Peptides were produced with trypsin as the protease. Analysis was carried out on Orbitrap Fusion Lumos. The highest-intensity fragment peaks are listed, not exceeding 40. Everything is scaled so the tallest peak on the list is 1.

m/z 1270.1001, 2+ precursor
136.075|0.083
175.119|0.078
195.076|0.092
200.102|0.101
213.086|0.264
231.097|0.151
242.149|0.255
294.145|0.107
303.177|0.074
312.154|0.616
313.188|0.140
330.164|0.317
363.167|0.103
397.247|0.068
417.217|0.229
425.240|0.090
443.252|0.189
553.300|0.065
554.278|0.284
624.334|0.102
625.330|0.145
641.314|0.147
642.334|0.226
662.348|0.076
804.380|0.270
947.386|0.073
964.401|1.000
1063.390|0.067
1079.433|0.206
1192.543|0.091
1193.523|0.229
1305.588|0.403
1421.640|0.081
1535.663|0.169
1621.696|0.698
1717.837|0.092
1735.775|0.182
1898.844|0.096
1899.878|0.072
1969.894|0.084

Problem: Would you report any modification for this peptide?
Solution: Yes. Modification(s): carbamidomethylation on C15.

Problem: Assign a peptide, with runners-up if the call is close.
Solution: ETVLQAYISNDLLDC(+57.02)YSHNQR
Estimated confidence: secure, 99%

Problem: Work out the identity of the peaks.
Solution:
175.12,y1
303.18,y2
417.22,y3
554.28,y4
641.31,y5
804.38,y6
964.40,y7
1079.43,y8
1305.59,y10
1621.70,y13
231.10,b2
330.16,b3
443.25,b4
642.33,b6
947.39,y7-NH3
213.09,b2-H2O
312.15,b3-H2O
425.24,b4-H2O
553.30,b5-H2O
624.33,b6-H2O
625.33,b6-NH3
1717.84,b15-H2O
200.10,internal-QA
242.15,internal-LQ
313.19,internal-LQA
363.17,internal-QAY
136.08,imm. Y

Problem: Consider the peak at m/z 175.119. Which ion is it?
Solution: Identity of m/z 175.119: y1 - the last residue (R), charge 1+.

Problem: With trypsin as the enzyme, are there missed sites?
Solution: There are none.

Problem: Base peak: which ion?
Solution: Peak at m/z 964.401, assigned y7: the last 7 residues (CYSHNQR), charge 1+.